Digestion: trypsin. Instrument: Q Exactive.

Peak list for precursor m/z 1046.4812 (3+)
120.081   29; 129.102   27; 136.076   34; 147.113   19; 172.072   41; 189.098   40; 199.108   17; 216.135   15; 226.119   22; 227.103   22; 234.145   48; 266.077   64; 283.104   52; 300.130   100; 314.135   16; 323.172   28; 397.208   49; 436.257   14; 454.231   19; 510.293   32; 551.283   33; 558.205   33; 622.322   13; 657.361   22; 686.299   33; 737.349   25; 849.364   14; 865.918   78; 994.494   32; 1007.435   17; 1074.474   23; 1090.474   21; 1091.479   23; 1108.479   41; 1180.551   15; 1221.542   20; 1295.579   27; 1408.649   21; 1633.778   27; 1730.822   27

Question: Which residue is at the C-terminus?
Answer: Lysine (K).

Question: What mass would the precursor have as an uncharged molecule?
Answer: It is 3136.422 Da, since (m/z − 1.00728) × 3 gives that value.

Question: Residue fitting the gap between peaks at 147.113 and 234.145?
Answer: Observed difference: 87.032. Matching residue: serine (S). Residue mass: 87.032.

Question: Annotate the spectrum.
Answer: 147.113 -> y1, 234.145 -> y2, 397.208 -> y3, 199.108 -> y3^2, 510.293 -> y4, 657.361 -> y5, 454.231 -> y7^2, 994.494 -> y8, 1180.551 -> y10, 1295.579 -> y11, 1633.778 -> y14, 1730.822 -> y15, 865.918 -> y15^2, 172.072 -> b2, 300.130 -> b3, 129.102 -> y1-H2O, 216.135 -> y2-H2O, 283.104 -> b3-NH3, 226.119 -> QP internal, 227.103 -> PE internal, 314.135 -> PES internal, 323.172 -> PPQ internal, 436.257 -> PPQL internal, 551.283 -> PPQLD internal, 558.205 -> PESED internal, 622.322 -> PPQLDA internal, 686.299 -> PESEDK internal, 120.081 -> Imm-F, 136.076 -> Imm-Y

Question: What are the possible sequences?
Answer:
1. NGQPESEDKYGTTPPQLDADSSYFLYSK (secure)

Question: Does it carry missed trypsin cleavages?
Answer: Missed after K9; count 1.

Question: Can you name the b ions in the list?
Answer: b2 and b3.

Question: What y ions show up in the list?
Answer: y1, y2, y3, y4, y5, y7, y8, y10, y11, y14 and y15.

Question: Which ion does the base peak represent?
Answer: The m/z 300.130 peak is b3, meaning the first 3 residues (NGQ), charge 1+.